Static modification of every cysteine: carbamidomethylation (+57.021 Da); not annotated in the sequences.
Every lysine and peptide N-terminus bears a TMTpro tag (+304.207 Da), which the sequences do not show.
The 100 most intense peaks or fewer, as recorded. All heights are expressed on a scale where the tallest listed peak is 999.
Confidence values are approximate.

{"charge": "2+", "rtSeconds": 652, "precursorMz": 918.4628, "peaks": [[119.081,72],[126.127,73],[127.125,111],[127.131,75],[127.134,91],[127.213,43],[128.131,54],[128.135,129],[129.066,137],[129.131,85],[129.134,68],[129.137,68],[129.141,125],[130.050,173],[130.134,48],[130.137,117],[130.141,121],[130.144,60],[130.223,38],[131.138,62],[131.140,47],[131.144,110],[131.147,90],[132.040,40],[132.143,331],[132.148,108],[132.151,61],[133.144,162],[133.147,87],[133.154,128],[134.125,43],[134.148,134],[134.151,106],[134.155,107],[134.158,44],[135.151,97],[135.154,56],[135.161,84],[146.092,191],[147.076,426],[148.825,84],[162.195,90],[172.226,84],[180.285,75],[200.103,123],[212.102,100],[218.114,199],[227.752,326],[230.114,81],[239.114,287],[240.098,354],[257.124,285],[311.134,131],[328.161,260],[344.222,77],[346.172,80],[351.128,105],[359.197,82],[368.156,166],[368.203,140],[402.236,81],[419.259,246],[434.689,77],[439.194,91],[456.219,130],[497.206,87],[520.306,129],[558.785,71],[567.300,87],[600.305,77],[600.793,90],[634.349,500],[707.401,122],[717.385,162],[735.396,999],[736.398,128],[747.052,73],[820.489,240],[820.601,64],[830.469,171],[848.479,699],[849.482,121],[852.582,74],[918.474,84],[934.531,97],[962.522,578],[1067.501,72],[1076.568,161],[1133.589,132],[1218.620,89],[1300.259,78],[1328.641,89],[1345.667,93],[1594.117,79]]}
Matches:
- NTNTINNGTQQQAQ - confident
Calculated monoisotopic mass: 1834.9094 Da
Mass error: +0.9 ppm
Explained intensity: 70%
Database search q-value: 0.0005
Protein: Probable ATP-dependent RNA helicase DDX6 (DDX6, P26196)
Location: 47-60
Identified fragments:
* 126.127 = tag reporter
* 127.125 = tag reporter
* 127.131 = tag reporter
* 127.134 = tag reporter
* 128.131 = tag reporter
* 128.135 = tag reporter
* 129.066 = y1-H2O
* 129.131 = tag reporter
* 129.134 = tag reporter
* 129.137 = tag reporter
* 129.141 = tag reporter
* 130.134 = tag reporter
* 130.137 = tag reporter
* 130.141 = tag reporter
* 130.144 = tag reporter
* 131.138 = tag reporter
* 131.140 = tag reporter
* 131.144 = tag reporter
* 131.147 = tag reporter
* 132.143 = tag reporter
* 132.148 = tag reporter
* 132.151 = tag reporter
* 133.144 = tag reporter
* 133.147 = tag reporter
* 133.154 = tag reporter
* 134.148 = tag reporter
* 134.151 = tag reporter
* 134.155 = tag reporter
* 134.158 = tag reporter
* 135.151 = tag reporter
* 135.154 = tag reporter
* 135.161 = tag reporter
* 147.076 = y1
* 200.103 = y2-H2O
* 212.102 = internal TQ-H2O
* 218.114 = y2
* 230.114 = internal TQ
* 257.124 = internal QQ
* 328.161 = y3-H2O
* 346.172 = y3
* 419.259 = b1
* 456.219 = y4-H2O
* 520.306 = b2
* 634.349 = b3
* 707.401 = a4
* 717.385 = b4-H2O
* 735.396 = b4
* 736.398 = b4 M+1
* 820.489 = a5
* 830.469 = b5-H2O
* 848.479 = b5
* 849.482 = b5 M+1
* 934.531 = a6
* 962.522 = b6
* 1076.568 = b7
* 1133.589 = b8
* 1345.667 = b10-NH3

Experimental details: The origin of the sample is Homo sapiens. Proteolysis: trypsin. Fragmentation mode: HCD.